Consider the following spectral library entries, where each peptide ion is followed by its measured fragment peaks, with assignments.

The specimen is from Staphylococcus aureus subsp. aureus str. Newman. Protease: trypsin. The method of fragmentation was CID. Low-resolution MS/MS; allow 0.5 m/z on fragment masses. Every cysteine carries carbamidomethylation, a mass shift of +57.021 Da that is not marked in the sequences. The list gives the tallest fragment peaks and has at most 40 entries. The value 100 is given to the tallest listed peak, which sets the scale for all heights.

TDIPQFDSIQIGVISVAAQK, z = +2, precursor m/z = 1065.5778
m/z 901.03 | ab 100 | assignment y17 2+
m/z 872.55 | ab 31 | assignment y9
m/z 1049.17 | ab 28
m/z 1113.69 | ab 17 | assignment y11
m/z 1315.91 | ab 15
m/z 985.62 | ab 14 | assignment y10
m/z 1313.74 | ab 14 | assignment y13
m/z 716.43 | ab 13 | assignment y7
m/z 1316.79 | ab 12
m/z 1258.74 | ab 12 | assignment b11
m/z 1428.77 | ab 12 | assignment y14
m/z 603.34 | ab 11 | assignment y6
m/z 957.65 | ab 11 | assignment y18 2+
m/z 1046.29 | ab 9
m/z 1575.93 | ab 9 | assignment y15
m/z 1203.40 | ab 9
m/z 1230.45 | ab 8
m/z 1414.81 | ab 8 | assignment b13
m/z 971.38 | ab 8
m/z 1229.42 | ab 8
m/z 1047.36 | ab 7
m/z 1017.56 | ab 7 | assignment b9
m/z 972.28 | ab 7
m/z 488.30 | ab 7
m/z 1082.66 | ab 7
m/z 1038.78 | ab 6
m/z 1527.88 | ab 6 | assignment b14
m/z 891.99 | ab 6 | assignment y17-H2O 2+
m/z 1307.59 | ab 6
m/z 1151.27 | ab 6
m/z 1096.75 | ab 6 | assignment y11-NH3
m/z 1037.68 | ab 6
m/z 892.73 | ab 5
m/z 1334.57 | ab 5
m/z 1195.86 | ab 5
m/z 1044.78 | ab 5
m/z 999.70 | ab 5
m/z 929.65 | ab 5
m/z 1372.93 | ab 4
m/z 1226.81 | ab 4 | assignment y12
Probability correct: 99%

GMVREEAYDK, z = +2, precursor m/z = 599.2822
m/z 766.15 | ab 100
m/z 1051.48 | ab 35 | assignment b9
m/z 590.13 | ab 26 | assignment parent-H2O 2+
m/z 936.45 | ab 21 | assignment b8
m/z 773.46 | ab 15 | assignment b7
m/z 590.94 | ab 15
m/z 1052.49 | ab 14 | assignment b9 isotope
m/z 496.25 | ab 14 | assignment y4
m/z 702.42 | ab 13 | assignment b6
m/z 553.83 | ab 10
m/z 937.50 | ab 10 | assignment b8 isotope
m/z 581.16 | ab 9
m/z 581.99 | ab 7
m/z 577.55 | ab 6
m/z 703.42 | ab 6 | assignment b6 isotope
m/z 534.74 | ab 6
m/z 425.18 | ab 5 | assignment y3
m/z 262.14 | ab 5 | assignment y2
m/z 1069.67 | ab 5
m/z 546.68 | ab 5
m/z 564.36 | ab 5
m/z 840.45 | ab 4
m/z 955.65 | ab 4
m/z 535.43 | ab 4
m/z 587.78 | ab 3
m/z 841.57 | ab 3
m/z 357.29 | ab 3
m/z 774.43 | ab 3 | assignment b7 isotope
m/z 757.45 | ab 3
m/z 497.33 | ab 3 | assignment y4 isotope
m/z 266.19 | ab 3
m/z 571.02 | ab 3 | assignment y9 2+
m/z 531.27 | ab 3
m/z 908.60 | ab 3
m/z 226.10 | ab 3
m/z 511.41 | ab 3
m/z 573.39 | ab 3 | assignment b5
m/z 549.69 | ab 3
m/z 506.42 | ab 3
m/z 568.98 | ab 2
Probability correct: 99%